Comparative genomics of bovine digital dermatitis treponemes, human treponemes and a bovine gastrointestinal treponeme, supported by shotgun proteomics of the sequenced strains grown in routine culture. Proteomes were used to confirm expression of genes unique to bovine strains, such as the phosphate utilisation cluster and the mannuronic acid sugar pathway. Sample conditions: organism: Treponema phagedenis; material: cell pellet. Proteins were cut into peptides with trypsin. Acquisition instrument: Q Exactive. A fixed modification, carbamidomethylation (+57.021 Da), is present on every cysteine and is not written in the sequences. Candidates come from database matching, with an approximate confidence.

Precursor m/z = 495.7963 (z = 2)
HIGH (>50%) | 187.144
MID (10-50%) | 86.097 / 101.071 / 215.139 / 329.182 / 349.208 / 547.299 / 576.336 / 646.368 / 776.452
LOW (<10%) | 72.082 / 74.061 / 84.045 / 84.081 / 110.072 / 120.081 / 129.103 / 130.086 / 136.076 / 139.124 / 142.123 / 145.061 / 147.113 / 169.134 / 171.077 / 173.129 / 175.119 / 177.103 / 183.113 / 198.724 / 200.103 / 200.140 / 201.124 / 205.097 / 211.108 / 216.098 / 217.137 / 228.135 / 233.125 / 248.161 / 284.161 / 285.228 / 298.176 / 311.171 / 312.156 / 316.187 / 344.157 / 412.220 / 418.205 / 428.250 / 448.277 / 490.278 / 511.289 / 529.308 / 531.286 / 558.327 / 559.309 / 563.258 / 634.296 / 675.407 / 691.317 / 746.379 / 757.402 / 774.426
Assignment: TITVQVTTK
Confidence: firm
PTMs: none | Elemental formula: C43H79N11O15 | Monoisotopic mass: 989.5757 Da | Mass error: +2.4 ppm | Bonds covered: 7 of 8 | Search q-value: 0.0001 | Residues whose order the peaks leave open: T1-I2
Annotated peaks:
72.082 → imm V
74.061 → a1
84.045 → imm Q-NH3
84.081 → imm K-NH3
86.097 → imm L/I
101.071 → imm Q
129.103 → y1-H2O
130.086 → y1-NH3
147.113 → y1
173.129 → TV-CO internal
183.113 → TV-H2O internal
187.144 → a2
200.140 → VQ-CO internal
201.124 → TV internal
215.139 → b2
228.135 → VQ internal
248.161 → y2
298.176 → b3-H2O
311.171 → TVQ-H2O internal
316.187 → b3
329.182 → TVQ internal
349.208 → y3
428.250 → TVQV internal
448.277 → y4
558.327 → y5-H2O
559.309 → y5-NH3
576.336 → y5
675.407 → y6
776.452 → y7